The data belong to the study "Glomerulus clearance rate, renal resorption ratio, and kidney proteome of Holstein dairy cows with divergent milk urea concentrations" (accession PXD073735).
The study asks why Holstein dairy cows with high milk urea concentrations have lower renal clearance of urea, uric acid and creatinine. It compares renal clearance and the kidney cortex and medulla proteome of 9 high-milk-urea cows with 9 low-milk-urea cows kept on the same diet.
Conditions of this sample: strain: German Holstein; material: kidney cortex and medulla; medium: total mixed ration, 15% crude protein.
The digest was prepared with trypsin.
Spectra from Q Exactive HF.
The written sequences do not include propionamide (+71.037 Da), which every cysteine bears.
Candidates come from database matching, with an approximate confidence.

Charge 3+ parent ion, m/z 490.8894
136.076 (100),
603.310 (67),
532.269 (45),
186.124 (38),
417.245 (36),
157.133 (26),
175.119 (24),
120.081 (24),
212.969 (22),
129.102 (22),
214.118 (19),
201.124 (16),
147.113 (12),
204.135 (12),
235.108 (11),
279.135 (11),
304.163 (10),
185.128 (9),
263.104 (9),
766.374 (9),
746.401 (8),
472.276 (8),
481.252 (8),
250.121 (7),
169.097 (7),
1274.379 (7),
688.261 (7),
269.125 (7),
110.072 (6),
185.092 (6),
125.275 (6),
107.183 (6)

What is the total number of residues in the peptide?
The peptide has 12 residues.

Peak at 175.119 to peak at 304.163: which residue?
Spacing 129.044 -> glutamate (E), residue mass 129.043.

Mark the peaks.
y1 +R 175.119
y2 +E 304.163
y3 +I 417.245
y4 +D 532.269
y5 +A 603.310
y6 +Y 766.374
b2 +NV 214.118
b6-NH3 688.261
a2 186.124
internal YA 235.108
imm(Y) 136.076

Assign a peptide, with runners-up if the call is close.
NVETM(ox)NYADIER
P(correct): 0.99

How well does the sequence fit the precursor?
The mass error is +0.5 ppm, as the calculated m/z is 490.8892.

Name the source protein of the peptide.
Dihydrolipoyllysine-residue succinyltransferase component of 2-oxoglutarate dehydrogenase complex, mitochondrial (DLST, P11179), residues 336 to 347.

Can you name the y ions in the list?
y1, y2, y3, y4, y5 and y6.

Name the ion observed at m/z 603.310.
m/z: 603.310 | Ion: y5 | Description: the last 5 residues (ADIER), charge 1+